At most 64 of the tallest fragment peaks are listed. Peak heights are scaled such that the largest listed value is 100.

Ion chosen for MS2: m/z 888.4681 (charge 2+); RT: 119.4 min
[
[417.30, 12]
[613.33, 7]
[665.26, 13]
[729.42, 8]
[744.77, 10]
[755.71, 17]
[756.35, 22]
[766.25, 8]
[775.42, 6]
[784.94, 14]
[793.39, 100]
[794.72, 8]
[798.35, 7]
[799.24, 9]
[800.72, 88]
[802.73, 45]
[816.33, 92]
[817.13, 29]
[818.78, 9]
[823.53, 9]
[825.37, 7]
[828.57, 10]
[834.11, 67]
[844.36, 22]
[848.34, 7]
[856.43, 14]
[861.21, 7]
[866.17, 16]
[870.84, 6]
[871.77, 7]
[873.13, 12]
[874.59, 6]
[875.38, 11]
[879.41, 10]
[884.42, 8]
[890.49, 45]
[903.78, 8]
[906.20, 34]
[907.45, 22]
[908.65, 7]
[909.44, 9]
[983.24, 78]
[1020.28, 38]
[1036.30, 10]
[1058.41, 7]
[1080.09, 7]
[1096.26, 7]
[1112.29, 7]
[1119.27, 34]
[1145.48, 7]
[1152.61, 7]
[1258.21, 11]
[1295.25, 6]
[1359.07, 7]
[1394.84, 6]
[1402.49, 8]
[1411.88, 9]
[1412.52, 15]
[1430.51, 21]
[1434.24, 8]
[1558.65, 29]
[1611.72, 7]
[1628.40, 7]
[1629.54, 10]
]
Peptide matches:
1. DLLDSLVQVGAM(+15.99)TAQAK: high
Theoretical neutral mass: 1774.9135 Da
Precursor error: +4.6 ppm
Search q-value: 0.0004
Stretches of unproven order: D1-L6, G10-A11, M12-T13
Ions assigned: y4 at 417.30 | y6 at 665.26 | b7 at 756.35 | y8 at 793.39 | b8-18 at 866.17 | y9-17 at 875.38 | p-18^2 at 879.41 | b8 at 884.42 | b9 at 983.24 | y10 at 1020.28 | y11 at 1119.27 | a14 at 1402.49 | b14-18 at 1412.52 | b14 at 1430.51 | b15 at 1558.65 | b16-18 at 1611.72 | b16 at 1629.54

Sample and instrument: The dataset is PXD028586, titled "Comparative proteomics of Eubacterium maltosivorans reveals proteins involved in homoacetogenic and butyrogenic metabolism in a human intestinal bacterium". This one is from Eubacterium maltosivorans. For digestion, trypsin was used. Note that the data were acquired on LTQ Orbitrap with CID fragmentation. Fragment masses are of low resolution, good to about 0.5 m/z.